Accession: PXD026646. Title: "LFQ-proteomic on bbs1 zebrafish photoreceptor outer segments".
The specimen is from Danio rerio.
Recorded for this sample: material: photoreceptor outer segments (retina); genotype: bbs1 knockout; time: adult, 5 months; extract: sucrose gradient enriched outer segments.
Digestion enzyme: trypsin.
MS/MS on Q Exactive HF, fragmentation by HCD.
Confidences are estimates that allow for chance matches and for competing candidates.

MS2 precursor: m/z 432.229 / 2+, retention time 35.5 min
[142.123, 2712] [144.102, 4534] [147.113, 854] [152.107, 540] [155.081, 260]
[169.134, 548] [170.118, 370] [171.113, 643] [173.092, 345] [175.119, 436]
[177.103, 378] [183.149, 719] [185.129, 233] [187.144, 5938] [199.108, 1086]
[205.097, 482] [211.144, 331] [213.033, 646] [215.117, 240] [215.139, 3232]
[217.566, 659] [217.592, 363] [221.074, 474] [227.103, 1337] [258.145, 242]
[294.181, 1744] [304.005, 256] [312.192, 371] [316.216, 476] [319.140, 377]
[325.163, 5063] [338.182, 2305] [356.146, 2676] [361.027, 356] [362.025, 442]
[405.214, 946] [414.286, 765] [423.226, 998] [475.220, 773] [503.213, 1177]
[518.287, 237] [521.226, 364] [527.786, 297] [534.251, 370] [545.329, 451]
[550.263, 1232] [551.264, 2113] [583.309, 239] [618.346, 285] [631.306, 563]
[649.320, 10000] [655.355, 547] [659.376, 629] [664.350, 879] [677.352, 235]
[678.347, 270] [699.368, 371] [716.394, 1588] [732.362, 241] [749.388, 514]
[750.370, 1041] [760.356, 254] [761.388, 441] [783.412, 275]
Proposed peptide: ITPEEFK
Conf.: high
Molecular formula: C40H62N8O13 | Monoisotopic mass: 862.4436 Da | Matched intensity: 55% | From protein: Recoverin (rcvrn2, Q6PC38) | Residues: 44-50 | Taxon: Danio rerio | Measured neutral mass: 862.443 Da | Residues whose order the peaks leave open: none
Matched peaks: y_1 at 147.113, int. TP-CO at 171.113, a_2 at 187.144, int. TP at 199.108, b_2 at 215.139, int. PE at 227.103, y_2 at 294.181, b_3 at 312.192, y_5(2+) at 325.163, int. PEE at 356.146, y_3-H2O at 405.214, y_3 at 423.226, int. PEEF at 503.213, y_4-H2O at 534.251, y_5-H2O at 631.306, y_5 at 649.320, y_6-H2O at 732.362, y_6 at 750.370